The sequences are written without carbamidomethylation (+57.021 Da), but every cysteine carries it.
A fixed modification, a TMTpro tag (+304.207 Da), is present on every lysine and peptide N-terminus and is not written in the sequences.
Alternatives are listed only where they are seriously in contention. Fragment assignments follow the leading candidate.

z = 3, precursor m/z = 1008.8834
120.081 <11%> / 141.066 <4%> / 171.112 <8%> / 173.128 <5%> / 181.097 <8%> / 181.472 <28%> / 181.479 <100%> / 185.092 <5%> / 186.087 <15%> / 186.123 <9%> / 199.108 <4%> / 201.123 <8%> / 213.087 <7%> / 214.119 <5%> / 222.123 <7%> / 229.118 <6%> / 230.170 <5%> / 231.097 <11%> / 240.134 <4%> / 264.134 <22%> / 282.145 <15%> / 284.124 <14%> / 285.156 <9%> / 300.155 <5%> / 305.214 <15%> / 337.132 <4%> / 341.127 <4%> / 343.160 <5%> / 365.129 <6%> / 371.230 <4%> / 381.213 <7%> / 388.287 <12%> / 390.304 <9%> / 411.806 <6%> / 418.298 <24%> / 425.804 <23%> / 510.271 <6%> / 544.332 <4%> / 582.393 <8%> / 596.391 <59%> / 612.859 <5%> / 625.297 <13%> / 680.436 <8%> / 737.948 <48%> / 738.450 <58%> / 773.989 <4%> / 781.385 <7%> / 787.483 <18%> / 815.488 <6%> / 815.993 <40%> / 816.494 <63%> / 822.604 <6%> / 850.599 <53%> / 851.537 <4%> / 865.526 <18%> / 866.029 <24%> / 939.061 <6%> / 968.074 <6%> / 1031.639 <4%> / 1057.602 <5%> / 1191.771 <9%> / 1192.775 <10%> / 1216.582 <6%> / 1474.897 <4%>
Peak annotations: 418.298 b1, 850.599 b2, 425.804 b2^2+, 1191.771 b5, 596.391 b5^2+, 680.436 b7^2+, 1474.897 b8, 737.948 b8^2+, 787.483 b9^2+, 815.993 b10^2+, 865.526 b11^2+, 939.061 b12^2+, 231.097 y2-18, 390.304 a1, 822.604 a2, 282.145 int(PTT-18), 284.124 int(PAD), 285.156 int(VAN), 300.155 int(PTT), 343.160 int(NVE), 365.129 int(FGC), 510.271 int(PPFPA), 625.297 int(PPFPAD), 120.081 imm. F, 305.214 whole tag, 738.450 b8^2+ isotope, 816.494 b10^2+ isotope, 866.029 b11^2+ isotope, 1192.775 b5 isotope
Best hit: LKPPFPADVGVFGCPTTVANVET (90%)
Calculated mass: 3023.6287 Da
Precursor error: -0.1 ppm
Matched intensity: 63%
Cleavages seen: 9 of 22
Neutral mass: 3023.628 Da
Cleavage: one end was not made by the enzyme

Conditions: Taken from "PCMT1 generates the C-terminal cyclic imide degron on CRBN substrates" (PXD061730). Organisms in this study: Homo sapiens and Mus musculus. Urea lysis, reduction and alkylation, methanol-chloroform precipitation, Lys-C/trypsin digestion, TMTpro 16-plex labelling, high-pH reverse-phase fractionation into 20 pooled fractions, LC-MS/MS on an Orbitrap Eclipse. Cleaved with trypsin. For these measurements the instrument was Orbitrap Eclipse and fragmentation was done by HCD.